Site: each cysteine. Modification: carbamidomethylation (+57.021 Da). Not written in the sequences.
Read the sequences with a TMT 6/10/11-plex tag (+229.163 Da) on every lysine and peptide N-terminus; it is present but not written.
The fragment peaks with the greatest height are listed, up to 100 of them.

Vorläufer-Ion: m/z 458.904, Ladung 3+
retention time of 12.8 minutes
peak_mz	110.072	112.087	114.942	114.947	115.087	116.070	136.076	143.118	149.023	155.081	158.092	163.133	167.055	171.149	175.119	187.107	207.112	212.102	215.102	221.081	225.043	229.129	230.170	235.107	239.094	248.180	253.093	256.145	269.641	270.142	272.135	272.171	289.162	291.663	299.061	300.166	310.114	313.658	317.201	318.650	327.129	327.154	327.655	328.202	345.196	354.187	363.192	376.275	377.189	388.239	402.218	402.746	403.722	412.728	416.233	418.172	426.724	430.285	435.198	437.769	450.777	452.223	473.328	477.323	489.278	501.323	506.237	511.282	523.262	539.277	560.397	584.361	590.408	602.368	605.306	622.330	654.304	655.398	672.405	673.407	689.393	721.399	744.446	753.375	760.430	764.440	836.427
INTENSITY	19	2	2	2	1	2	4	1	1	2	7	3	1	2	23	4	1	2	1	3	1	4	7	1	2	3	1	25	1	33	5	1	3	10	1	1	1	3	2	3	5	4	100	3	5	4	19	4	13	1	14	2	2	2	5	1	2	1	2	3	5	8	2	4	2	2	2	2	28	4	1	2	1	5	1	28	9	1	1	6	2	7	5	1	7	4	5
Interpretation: N[Deamidated]GHDVVAYNR
Match probability: 99%
Modified residues: deamidation on N1
Formula: C56[13C]4H92N17[15N]O19
Cleavages seen: 9 of 9
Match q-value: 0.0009
From protein: Decarboxylating 6-phosphogluconate dehydrogenase (gnd, A0A6P1ZBD4)
Position in protein: 22-31
Organism: Oceanidesulfovibrio marinus
Observed mass: 1373.690 Da
Explained peaks:
ion	m/z
immonium H	110.072
immonium R-NH3	112.087
immonium Y	136.076
y1-NH3	158.092
y1	175.119
internal DV-CO	187.107
internal AY-CO	207.112
internal DV	215.102
intact tag	230.170
internal AY	235.107
internal HD	253.093
b3^2	270.142
y2-NH3	272.135
y2	289.162
internal GHD	310.114
a1	317.201
b4-H2O^2	318.650
b4^2	327.655
b1	345.196
b5^2	377.189
b2	402.218
b6^2	426.724
y3-NH3	435.198
y3	452.223
y4-NH3	506.237
a3	511.282
y4	523.262
b3	539.277
y5-NH3	605.306
y5	622.330
b4	654.304
y6	721.399
b5	753.375
y7	836.427

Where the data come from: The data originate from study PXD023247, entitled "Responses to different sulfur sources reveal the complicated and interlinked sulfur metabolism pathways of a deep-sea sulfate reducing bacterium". Origin (species): Oceanidesulfovibrio marinus. Recorded for this sample: run type: fraction series; strain: CS1; material: cells. The enzyme used for digestion was trypsin. The fragmentation method was HCD, and the measurements were made on Q Exactive Plus.